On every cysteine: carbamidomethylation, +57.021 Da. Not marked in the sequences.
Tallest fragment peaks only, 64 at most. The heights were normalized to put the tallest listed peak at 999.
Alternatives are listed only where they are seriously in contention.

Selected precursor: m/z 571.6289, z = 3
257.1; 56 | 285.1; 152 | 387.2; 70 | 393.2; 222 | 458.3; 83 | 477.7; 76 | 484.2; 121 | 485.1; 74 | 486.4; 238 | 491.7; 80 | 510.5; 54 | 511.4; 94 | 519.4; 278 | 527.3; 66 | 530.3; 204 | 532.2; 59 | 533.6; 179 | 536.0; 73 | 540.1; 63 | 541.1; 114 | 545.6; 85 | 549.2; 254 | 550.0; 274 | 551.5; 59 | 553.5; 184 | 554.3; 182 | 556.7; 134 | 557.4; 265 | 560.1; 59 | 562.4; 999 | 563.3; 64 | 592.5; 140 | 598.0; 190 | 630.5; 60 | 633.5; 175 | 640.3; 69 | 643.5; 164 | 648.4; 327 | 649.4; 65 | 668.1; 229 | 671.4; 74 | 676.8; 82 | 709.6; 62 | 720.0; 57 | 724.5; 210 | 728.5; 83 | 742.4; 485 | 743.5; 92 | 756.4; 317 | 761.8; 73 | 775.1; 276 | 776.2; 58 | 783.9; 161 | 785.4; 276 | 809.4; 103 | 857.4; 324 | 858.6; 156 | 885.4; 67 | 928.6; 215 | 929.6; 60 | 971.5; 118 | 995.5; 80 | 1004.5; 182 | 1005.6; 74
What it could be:
- [Carbamyl]-TNRDIVWHEASITK (0.80)
Fragment ions: y7++ at 393.2 | y8++ at 486.4 | y5 at 519.4 | b4 at 530.3 | b8++ at 533.6 | y9++ at 536.0 | y10++ at 592.5 | b9++ at 598.0 | y6-H2O at 630.5 | b10++ at 633.5 | b5 at 643.5 | y6 at 648.4 | y6 M+1 at 649.4 | b11++ at 676.8 | b12-H2O++ or b6-H2O at 724.5 | b6 at 742.4 | b6 M+1 at 743.5 | b13-H2O++ at 775.1 | b13++ at 783.9 | b7 at 928.6 | b7 M+1 at 929.6 | y8 at 971.5

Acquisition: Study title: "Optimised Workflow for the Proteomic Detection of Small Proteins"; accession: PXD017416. organism=Bacillus subtilis subsp. subtilis str. 168. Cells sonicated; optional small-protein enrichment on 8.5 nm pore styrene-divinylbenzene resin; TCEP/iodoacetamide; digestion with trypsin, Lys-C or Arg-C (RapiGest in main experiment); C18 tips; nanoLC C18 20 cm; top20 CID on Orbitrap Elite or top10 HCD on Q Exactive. Sample conditions: strain: 168 trp+; material: cells; extract: Lys-C digest; method: LTQ Orbitrap Elite, CID. Protease for the digest: trypsin. Peptides were fragmented with CID. MS2 resolution: low (0.5 m/z tolerance).